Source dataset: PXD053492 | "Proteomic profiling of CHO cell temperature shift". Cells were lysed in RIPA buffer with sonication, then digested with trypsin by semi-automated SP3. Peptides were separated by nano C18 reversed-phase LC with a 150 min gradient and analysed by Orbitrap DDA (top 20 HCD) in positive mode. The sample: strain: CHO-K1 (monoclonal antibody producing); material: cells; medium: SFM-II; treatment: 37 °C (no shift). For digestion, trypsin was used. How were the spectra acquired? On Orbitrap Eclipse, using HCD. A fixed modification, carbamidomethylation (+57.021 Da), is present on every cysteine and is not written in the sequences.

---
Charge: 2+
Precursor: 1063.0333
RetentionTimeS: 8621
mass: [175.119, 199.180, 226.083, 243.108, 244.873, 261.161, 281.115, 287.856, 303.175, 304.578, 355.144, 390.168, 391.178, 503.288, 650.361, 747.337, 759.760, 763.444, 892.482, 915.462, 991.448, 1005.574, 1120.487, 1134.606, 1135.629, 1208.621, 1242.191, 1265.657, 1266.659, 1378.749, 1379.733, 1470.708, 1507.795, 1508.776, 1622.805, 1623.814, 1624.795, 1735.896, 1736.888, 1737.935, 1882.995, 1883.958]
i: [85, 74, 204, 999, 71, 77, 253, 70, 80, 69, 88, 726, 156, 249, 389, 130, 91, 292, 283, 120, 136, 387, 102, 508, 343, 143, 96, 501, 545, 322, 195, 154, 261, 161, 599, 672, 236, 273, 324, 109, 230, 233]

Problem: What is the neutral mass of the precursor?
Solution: First m/z − 1.00728, then × 2: 2124.052 Da.

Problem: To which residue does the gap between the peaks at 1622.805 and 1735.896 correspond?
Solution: Observed difference: 113.091. Matching residue: leucine or isoleucine (L/I). Residue mass: 113.084.

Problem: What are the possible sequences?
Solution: NQFIDELMELEIFLSQR (99%)

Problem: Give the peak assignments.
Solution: 175.119 = y1, 303.175 = y2, 503.288 = y4, 650.361 = y5, 763.444 = y6, 892.482 = y7, 1005.574 = y8, 1134.606 = y9, 1265.657 = y10, 1378.749 = y11, 1507.795 = y12, 1882.995 = y15, 243.108 = b2, 747.337 = b6, 991.448 = b8, 1120.487 = b9, 1622.805 = b13, 1735.896 = b14, 226.083 = b2-NH3, 261.161 = internal FI, 1266.659 = y10 M+1, 1623.814 = b13 M+1, 1736.888 = b14 M+1

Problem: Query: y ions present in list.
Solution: y1, y2, y4, y5, y6, y7, y8, y9, y10, y11, y12 and y15.

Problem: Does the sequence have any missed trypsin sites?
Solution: Zero missed sites.